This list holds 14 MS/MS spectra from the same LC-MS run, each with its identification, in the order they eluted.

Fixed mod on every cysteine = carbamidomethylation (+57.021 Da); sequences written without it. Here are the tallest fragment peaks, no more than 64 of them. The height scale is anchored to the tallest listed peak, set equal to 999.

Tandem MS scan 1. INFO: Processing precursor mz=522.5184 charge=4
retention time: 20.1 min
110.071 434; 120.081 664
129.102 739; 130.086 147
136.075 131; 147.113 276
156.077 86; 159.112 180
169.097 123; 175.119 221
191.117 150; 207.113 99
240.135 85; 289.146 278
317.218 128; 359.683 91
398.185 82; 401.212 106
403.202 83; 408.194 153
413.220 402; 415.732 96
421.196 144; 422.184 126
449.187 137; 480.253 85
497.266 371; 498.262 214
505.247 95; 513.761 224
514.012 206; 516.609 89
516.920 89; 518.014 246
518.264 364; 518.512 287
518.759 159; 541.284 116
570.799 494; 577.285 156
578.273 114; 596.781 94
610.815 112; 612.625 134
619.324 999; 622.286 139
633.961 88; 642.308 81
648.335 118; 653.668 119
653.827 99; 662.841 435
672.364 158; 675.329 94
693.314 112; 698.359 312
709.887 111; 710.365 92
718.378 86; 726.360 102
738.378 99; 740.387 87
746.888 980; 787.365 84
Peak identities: 619.324 y10^2+, 746.888 y13^2+, 120.081 imm(F), 570.799 y9^2+, 662.841 y11^2+, 110.071 imm(H), 413.220 y10^3+, 497.266 y8^2+, 518.264 precursor-17^4+, 698.359 y12^2+, 518.512 precursor-17^4+ isotope, 289.146 b6-18^2+, 518.014 precursor-18^4+, 175.119 y1, 498.262 y13^3+, 518.759 precursor-17^4+ 2nd isotope, 577.285 b6-18, 408.194 int PFY, 449.187 b5-18, 136.075 imm(Y), 169.097 int PA, 653.668 y18^3+, 578.273 b6-17, 610.815 y10-17^2+, 738.378 y13-17^2+, 415.732 y7^2+, 675.329 b7-17
Sequence: QGSGHKPASPFYSQNRGLR
Estimated probability: 0.99
Also possible: nothing close
Modifications: none
Elemental formula: C90H139N31O27
Error: -0.6 ppm

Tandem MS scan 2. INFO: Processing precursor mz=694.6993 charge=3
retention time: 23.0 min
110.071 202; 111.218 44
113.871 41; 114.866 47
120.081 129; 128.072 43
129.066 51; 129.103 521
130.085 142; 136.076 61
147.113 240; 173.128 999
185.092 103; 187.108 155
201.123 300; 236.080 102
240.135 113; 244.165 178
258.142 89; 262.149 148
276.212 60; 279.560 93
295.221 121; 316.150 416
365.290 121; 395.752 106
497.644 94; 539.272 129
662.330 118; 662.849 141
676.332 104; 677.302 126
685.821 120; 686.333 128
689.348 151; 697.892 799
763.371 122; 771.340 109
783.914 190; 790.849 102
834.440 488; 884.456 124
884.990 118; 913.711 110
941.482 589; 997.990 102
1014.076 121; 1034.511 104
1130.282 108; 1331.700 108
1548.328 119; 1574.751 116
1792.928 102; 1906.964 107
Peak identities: 173.128 a2, 697.892 y12^2+, 941.482 y17^2+, 129.103 y1-18, 834.440 y15^2+, 316.150 b3, 201.123 b2, 147.113 y1, 783.914 y14^2+, 130.085 y1-17, 185.092 int SP, 258.142 y2-18
Sequence: SIDVTGDPNSPRPKQTLEK
Estimated probability: 0.90
Also possible: nothing close
Modifications: none
Elemental formula: C88H148N26O32
Error: +0.4 ppm

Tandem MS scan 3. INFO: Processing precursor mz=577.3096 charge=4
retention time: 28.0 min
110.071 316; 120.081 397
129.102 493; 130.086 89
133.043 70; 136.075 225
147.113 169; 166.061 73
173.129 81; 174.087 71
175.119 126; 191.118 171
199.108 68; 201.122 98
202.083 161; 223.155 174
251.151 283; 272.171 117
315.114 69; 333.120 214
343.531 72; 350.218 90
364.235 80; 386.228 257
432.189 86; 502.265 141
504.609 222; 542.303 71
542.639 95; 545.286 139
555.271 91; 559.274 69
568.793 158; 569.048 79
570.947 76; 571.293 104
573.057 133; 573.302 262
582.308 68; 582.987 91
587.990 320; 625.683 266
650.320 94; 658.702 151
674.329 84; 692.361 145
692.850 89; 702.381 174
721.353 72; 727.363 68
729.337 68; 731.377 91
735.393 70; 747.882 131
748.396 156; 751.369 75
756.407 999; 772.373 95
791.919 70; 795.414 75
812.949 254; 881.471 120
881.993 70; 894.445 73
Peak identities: 756.407 y12^2+, 129.102 y1-18, 587.990 y14^3+, 110.071 imm(H), 251.151 int IH, 625.683 y15^3+, 573.302 precursor-17^4+ isotope, 386.228 y9^3+, 812.949 y13^2+, 136.075 imm(Y), 504.609 y12^3+, 333.120 b3, 702.381 y17^3+, 223.155 int IH-28, 147.113 y1, 202.083 b2, 658.702 y16^3+, 545.286 b5, 573.057 precursor-17^4+, 747.882 y12-17^2+, 881.471 y14^2+, 542.639 y13^3+ isotope, 350.218 int VIH, 130.086 y1-17, 432.189 b4, 364.235 int IHI, 795.414 b7, 542.303 y13^3+, 174.087 a2, 315.114 b3-18
Sequence: NSMVIHIPEEPRPSRPRYK
Estimated probability: 0.90
Also possible: nothing close
Modifications: none
Elemental formula: C101H164N32O28S
Error: -0.9 ppm

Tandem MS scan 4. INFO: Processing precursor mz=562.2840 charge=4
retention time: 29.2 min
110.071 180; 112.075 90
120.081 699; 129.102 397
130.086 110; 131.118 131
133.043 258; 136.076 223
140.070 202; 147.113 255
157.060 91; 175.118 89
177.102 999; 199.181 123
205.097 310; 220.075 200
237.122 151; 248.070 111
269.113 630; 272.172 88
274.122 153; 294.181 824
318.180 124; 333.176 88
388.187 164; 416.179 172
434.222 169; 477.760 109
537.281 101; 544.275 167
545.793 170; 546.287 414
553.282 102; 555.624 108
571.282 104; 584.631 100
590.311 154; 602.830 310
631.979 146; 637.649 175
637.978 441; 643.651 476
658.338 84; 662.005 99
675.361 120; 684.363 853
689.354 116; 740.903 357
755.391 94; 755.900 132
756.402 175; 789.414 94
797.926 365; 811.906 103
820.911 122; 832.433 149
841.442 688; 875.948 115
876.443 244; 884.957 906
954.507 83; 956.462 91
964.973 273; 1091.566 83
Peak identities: 177.102 a2, 884.957 y15^2+, 684.363 y11^2+, 120.081 imm(F), 841.442 y14^2+, 643.651 y16^3+, 546.287 y9^2+, 129.102 y1-18, 797.926 y13^2+, 740.903 y12^2+, 205.097 b2, 602.830 y10^2+, 964.973 y16^2+, 133.043 imm(C(cam)), 147.113 y1, 876.443 y15-17^2+, 136.076 imm(Y), 220.075 int CS-28, 110.071 imm(H), 434.222 y4, 590.311 y15^3+, 274.122 int IC, 832.433 y14-18^2+, 318.180 b3, 675.361 y11-18^2+, 875.948 y15-18^2+, 248.070 int CS, 130.086 y1-17, 477.760 y8^2+, 571.282 y5, 537.281 y9-18^2+, 789.414 y13-17^2+, 956.462 y16-17^2+, 333.176 y3, 954.507 y8, 1091.566 y9
Sequence: GFICSSNLYIHQRVHTGEK
Estimated probability: 0.99
Also possible: nothing close
Modifications: only the fixed ones
Elemental formula: C98H152N30O29S
Error: +0.3 ppm

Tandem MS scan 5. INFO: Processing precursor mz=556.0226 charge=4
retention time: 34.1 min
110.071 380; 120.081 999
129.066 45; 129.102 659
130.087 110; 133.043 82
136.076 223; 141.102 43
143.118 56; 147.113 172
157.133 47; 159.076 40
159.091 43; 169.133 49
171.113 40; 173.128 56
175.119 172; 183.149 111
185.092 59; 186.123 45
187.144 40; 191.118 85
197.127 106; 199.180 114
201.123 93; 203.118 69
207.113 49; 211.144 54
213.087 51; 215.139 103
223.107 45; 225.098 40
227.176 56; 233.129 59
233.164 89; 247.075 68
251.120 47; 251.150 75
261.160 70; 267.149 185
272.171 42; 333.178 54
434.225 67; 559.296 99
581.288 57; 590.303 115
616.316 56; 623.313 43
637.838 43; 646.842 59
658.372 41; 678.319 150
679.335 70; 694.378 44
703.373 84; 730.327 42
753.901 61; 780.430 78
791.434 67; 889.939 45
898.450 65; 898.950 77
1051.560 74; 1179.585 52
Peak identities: 120.081 imm(F), 129.102 y1-18, 110.071 imm(H), 267.149 a2, 147.113 y1, 590.303 y10^2+, 130.087 y1-17, 703.373 y12^2+, 898.950 y16^2+ isotope, 434.225 y4, 898.450 y16^2+, 753.901 y13^2+, 646.842 y11^2+, 581.288 y10-18^2+, 333.178 y3, 1179.585 y10, 889.939 y16-17^2+, 694.378 y12-18^2+, 637.838 y11-18^2+
Sequence: FFMDSSTLISHERVHTGEK
Estimated probability: 0.90
Also possible: nothing close
Modifications: none
Elemental formula: C97H149N27O31S
Error: -0.9 ppm

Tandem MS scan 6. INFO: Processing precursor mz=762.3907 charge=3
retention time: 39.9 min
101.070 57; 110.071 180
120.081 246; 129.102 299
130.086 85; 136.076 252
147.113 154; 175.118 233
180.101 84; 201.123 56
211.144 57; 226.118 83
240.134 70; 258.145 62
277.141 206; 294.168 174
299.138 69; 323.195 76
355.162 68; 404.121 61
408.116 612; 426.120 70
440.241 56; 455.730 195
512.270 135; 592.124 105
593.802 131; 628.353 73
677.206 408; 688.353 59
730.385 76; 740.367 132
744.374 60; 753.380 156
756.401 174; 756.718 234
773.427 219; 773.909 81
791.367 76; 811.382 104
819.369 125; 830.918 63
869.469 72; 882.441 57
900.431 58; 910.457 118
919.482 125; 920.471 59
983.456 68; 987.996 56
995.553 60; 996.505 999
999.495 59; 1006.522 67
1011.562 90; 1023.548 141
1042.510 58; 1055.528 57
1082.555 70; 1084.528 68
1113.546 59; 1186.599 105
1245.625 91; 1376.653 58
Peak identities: 996.505 y17^2+, 136.076 imm(Y), 120.081 imm(F), 756.718 precursor-17^3+, 175.118 y1, 773.427 y7, 277.141 b2-17, 455.730 b8^2+, 110.071 imm(H), 294.168 b2, 756.401 precursor-18^3+, 1023.548 b9, 512.270 b9^2+, 593.802 b10^2+, 919.482 y8-17, 910.457 b8, 1186.599 b10, 811.382 b7, 1245.625 y10-17, 323.195 y6^2+, 628.353 y6-17, 1082.555 y9-17, 1006.522 b9-17, 830.918 y14^2+, 999.495 b17^2+, 688.353 y11^2+, 101.070 imm(Q), 987.996 y17-17^2+
Sequence: HRPSFDAVLYYYQSGGRLR
Estimated probability: 0.99
Also possible: nothing close
Modifications: none
Elemental formula: C104H153N31O28
Error: +0.1 ppm

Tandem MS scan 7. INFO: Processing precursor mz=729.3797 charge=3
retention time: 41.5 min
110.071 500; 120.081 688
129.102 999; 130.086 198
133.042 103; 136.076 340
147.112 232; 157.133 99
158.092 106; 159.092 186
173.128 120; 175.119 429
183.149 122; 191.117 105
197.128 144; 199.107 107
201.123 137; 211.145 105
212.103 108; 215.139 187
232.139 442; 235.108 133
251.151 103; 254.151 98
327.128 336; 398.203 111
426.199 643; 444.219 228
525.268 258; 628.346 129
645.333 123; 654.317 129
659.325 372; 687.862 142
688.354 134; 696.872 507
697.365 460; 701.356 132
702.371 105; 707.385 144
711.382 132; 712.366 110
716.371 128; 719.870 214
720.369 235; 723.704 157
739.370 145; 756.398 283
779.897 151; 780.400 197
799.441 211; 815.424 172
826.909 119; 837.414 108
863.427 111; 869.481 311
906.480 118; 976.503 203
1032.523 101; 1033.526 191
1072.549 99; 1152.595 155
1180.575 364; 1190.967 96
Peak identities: 120.081 imm(F), 110.071 imm(H), 232.139 y2, 175.119 y1, 659.325 b11^2+, 1180.575 b10, 136.076 imm(Y), 869.481 y8, 756.398 y7, 444.219 y4, 976.503 b8, 780.400 b13^2+ isotope, 1033.526 b9, 815.424 b14^2+, 723.704 precursor-17^3+, 1152.595 a10, 779.897 b13^2+, 739.370 y7-17, 628.346 y6, 863.427 b7, 158.092 y1-17, 133.042 imm(C(cam))
Sequence: RLYCNVGIGFHLQALPDGR
Estimated probability: 0.99
Also possible: nothing close
Modifications: only the fixed ones
Elemental formula: C97H152N30O26S
Error: -1.9 ppm

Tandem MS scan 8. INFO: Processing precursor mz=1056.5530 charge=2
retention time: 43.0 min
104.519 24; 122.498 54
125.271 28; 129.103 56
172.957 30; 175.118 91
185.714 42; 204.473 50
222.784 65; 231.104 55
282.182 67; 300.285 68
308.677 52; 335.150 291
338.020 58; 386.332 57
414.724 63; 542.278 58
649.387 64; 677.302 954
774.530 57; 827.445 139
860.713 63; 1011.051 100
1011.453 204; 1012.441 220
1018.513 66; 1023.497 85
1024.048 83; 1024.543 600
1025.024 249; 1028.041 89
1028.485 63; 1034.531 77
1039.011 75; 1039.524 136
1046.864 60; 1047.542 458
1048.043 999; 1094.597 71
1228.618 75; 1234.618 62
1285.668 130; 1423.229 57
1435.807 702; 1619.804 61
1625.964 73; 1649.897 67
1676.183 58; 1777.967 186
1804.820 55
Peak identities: 1048.043 precursor-17^2+, 677.302 y5, 1435.807 b14, 1047.542 precursor-18^2+, 335.150 y2, 1777.967 b17, 827.445 b8, 1285.668 y11, 175.118 y1, 1228.618 y10, 1094.597 b11, 282.182 b3, 1018.513 y8
Sequence: PLAFGQGRGPILLDNVECR
Estimated probability: 0.90
Also possible: nothing close
Modifications: only the fixed ones
Elemental formula: C92H150N28O27S
Error: -1.5 ppm

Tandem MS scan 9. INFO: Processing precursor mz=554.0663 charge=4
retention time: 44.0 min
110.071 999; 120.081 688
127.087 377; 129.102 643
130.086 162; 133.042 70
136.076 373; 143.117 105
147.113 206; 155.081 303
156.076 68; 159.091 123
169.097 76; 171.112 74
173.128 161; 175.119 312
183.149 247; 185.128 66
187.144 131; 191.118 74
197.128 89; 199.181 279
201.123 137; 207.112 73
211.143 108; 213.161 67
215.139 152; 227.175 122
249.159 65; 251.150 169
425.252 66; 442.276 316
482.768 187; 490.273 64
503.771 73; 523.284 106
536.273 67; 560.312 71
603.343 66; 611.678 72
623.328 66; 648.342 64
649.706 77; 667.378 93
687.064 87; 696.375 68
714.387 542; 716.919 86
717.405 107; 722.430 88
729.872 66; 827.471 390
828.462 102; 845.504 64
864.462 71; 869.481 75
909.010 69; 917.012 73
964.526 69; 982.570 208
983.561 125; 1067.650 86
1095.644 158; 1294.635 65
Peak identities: 110.071 imm(H), 714.387 y7, 827.471 y8, 127.087 a2, 136.076 imm(Y), 442.276 y4, 175.119 y1, 155.081 b2, 199.181 int IL-28, 183.149 int PI-28, 482.768 y9^2+, 251.150 int LH, 1095.644 b9-17, 159.091 imm(W), 227.175 int IL, 211.143 int PI, 143.117 int LG-28, 687.064 y17^3+, 169.097 int PA, 171.112 int LG, 917.012 y15^2+, 611.678 y15^3+, 964.526 y9, 696.375 y7-18, 425.252 y4-17
Sequence: GPILLWRYLHHLGSQPAVR
Estimated probability: 0.90
Also possible: nothing close
Modifications: none
Elemental formula: C104H161N31O23
Error: -0.9 ppm

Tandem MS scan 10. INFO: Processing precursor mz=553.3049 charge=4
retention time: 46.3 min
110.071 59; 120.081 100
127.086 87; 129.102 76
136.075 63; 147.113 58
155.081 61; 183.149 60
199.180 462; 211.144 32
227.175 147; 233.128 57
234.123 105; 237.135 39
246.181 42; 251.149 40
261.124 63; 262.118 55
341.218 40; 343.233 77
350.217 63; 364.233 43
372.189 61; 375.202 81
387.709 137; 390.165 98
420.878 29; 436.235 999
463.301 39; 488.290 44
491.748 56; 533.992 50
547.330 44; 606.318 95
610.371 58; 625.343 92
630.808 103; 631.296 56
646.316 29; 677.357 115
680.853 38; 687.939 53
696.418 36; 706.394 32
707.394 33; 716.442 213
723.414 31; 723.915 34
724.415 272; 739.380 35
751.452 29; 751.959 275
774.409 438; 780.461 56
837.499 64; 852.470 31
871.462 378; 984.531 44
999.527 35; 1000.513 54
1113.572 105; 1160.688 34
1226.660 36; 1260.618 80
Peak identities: 436.235 y8^2+, 199.180 a2, 774.409 y7, 871.462 y8, 227.175 b2, 387.709 y7^2+, 677.357 y6, 234.123 int NF-28, 630.808 y11^2+, 120.081 imm(F), 390.165 int PYE, 606.318 y5, 375.202 int LNF, 1260.618 y11, 129.102 y1-18, 261.124 int PY, 350.217 int LHV, 136.075 imm(Y), 110.071 imm(H), 147.113 y1, 233.128 int PY-28, 491.748 y9-18^2+, 262.118 int NF, 1000.513 y9, 488.290 b4, 364.233 int ILH, 251.149 int LH, 341.218 b3, 463.301 int ILHV, 237.135 int HV, 420.878 y11^3+
Sequence: LLNFILHVPYEPPASERSK
Estimated probability: 0.99
Also possible: nothing close
Modifications: none
Elemental formula: C103H160N26O28
Error: +0.4 ppm

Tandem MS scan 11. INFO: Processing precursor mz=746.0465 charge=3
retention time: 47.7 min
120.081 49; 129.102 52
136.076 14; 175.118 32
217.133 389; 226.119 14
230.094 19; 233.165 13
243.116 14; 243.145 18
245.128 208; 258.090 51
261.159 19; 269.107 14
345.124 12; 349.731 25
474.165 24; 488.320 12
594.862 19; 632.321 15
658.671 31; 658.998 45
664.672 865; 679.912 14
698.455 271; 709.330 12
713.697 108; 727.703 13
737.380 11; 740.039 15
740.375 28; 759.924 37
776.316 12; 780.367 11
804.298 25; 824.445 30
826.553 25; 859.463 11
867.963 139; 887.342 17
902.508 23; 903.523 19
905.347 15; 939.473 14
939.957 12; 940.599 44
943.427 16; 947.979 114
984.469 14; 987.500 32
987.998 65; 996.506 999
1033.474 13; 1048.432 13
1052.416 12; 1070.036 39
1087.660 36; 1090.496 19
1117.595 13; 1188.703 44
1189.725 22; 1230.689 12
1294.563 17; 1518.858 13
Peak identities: 996.506 y17^2+, 664.672 y17^3+, 217.133 a2, 698.455 y6, 245.128 b2, 867.963 y15^2+, 947.979 y16^2+, 713.697 y18^3+, 987.998 y17-17^2+, 258.090 int PC, 120.081 imm(F), 940.599 y8, 1188.703 y10, 1070.036 y18^2+, 759.924 y13^2+, 1087.660 y9, 175.118 y1, 987.500 y17-18^2+, 824.445 y14^2+, 740.375 precursor-17^3+, 349.731 y6^2+, 826.553 y7, 474.165 int PCSE, 594.862 y10^2+, 230.094 int PC-28, 243.145 int NK, 632.321 y16^3+, 740.039 precursor-18^3+, 939.473 y16-17^2+, 679.912 y12^2+, 1518.858 y13, 1048.432 b9, 488.320 y4, 345.124 int PCS, 859.463 y15-17^2+
Sequence: PFPCSECGLTFNKPLSLLR
Estimated probability: 0.99
Also possible: nothing close
Modifications: only the fixed ones
Elemental formula: C100H158N26O28S2
Error: -0.2 ppm

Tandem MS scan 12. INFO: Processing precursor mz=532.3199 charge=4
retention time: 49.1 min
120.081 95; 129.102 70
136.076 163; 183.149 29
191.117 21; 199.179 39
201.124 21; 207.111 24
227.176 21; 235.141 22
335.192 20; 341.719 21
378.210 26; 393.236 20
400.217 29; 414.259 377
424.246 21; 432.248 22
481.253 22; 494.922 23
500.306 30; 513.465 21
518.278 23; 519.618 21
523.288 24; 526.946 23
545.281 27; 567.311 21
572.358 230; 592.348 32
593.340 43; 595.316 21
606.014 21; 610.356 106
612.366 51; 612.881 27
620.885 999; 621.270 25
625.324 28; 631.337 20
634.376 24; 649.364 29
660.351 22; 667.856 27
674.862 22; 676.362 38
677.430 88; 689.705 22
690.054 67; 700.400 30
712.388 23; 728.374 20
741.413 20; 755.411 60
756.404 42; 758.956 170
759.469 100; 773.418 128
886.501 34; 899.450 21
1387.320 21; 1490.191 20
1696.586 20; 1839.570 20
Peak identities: 620.885 y11^2+, 414.259 y11^3+, 572.358 y10^2+, 758.956 y13^2+, 136.076 imm(Y), 773.418 b7, 610.356 b6, 677.430 y12^2+, 755.411 b7-18, 612.366 y11-17^2+, 199.179 int IL-28, 886.501 b8, 592.348 b6-18, 500.306 y18^4+, 400.217 b4, 227.176 int IL
Sequence: QIASPIYLPPILAARPHLR
Estimated probability: 0.90
Also possible: nothing close
Modifications: none
Elemental formula: C100H164N28O23
Error: -0.9 ppm

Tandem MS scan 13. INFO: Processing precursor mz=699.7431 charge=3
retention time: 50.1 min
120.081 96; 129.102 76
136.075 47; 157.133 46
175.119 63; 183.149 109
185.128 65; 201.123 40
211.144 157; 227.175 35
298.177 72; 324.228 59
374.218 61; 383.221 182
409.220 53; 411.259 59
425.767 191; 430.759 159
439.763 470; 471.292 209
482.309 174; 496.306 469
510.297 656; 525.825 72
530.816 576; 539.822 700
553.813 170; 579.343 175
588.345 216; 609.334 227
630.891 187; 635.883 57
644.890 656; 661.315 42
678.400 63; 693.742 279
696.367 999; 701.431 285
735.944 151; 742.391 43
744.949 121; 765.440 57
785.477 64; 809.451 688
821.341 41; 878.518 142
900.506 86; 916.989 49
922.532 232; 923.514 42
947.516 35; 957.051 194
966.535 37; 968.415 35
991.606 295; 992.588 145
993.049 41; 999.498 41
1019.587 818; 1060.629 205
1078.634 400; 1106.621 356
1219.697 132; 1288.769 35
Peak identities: 696.367 y6, 1019.587 y9, 539.822 b10^2+, 809.451 y7, 644.890 b12^2+, 510.297 y9^2+, 530.816 b10-18^2+, 439.763 b8^2+, 496.306 b9^2+, 1078.634 b10, 1106.621 y10, 991.606 b9, 701.431 b13^2+, 693.742 precursor-18^3+, 922.532 y8, 609.334 y5, 588.345 b11^2+, 1060.629 b10-18, 957.051 y17^2+, 383.221 b7^2+, 579.343 b11-18^2+, 553.813 y10^2+, 430.759 b8-18^2+, 211.144 int PL, 735.944 b14-18^2+, 878.518 b8, 1219.697 y11, 744.949 b14^2+, 183.149 int PL-28, 120.081 imm(F), 900.506 y16^2+, 298.177 int LSP, 185.128 b2, 785.477 b15-18^2+, 175.119 y1, 678.400 b6, 374.218 b7-18^2+, 324.228 int PLL, 411.259 int LLSP, 765.440 b7, 635.883 b12-18^2+, 409.220 y3, 157.133 a2, 201.123 int LS, 227.175 int LL, 1288.769 b12
Sequence: LALSRHSLLSPLLSVTSFR
Estimated probability: 0.99
Also possible: nothing close
Modifications: none
Elemental formula: C95H161N27O26
Error: -1.5 ppm

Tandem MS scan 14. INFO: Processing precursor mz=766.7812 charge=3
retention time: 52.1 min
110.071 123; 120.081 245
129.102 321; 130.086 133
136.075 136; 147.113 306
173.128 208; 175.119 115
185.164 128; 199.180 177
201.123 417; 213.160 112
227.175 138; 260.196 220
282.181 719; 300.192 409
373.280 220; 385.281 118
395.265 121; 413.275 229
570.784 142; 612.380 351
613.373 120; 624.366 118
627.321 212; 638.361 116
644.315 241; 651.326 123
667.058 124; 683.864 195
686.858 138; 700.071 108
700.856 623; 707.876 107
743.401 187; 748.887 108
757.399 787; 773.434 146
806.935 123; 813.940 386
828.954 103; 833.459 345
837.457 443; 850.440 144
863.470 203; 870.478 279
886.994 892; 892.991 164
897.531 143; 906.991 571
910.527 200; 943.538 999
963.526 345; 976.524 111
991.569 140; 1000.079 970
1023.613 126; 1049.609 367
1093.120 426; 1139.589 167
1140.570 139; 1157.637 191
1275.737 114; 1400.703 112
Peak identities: 943.538 y15^2+, 1000.079 y16^2+, 886.994 y14^2+, 282.181 b3-18, 906.991 b15^2+, 837.457 y13^2+, 1093.120 y18^2+, 201.123 b2, 300.192 b3, 1049.609 y17^2+, 963.526 b16^2+, 833.459 b14^2+, 129.102 y1-18, 147.113 y1, 120.081 imm(F), 413.275 b4, 260.196 y2, 373.280 y3, 173.128 a2, 910.527 y7, 199.180 int LL-28, 773.434 y12^2+, 991.569 y16-17^2+, 227.175 int LL, 136.075 imm(Y), 130.086 y1-17, 185.164 int VL-28, 667.058 y16^3+, 110.071 imm(H), 395.265 b4-18, 385.281 a4, 638.361 b11^2+, 213.160 int VL, 828.954 y13-17^2+
Sequence: LSVLLVQNRDHLYNFLLLK
Estimated probability: 0.99
Also possible: nothing close
Modifications: none
Elemental formula: C108H176N28O27
Error: -1.8 ppm

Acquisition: Ion dissociation was performed by HCD. Source: synthetic peptides.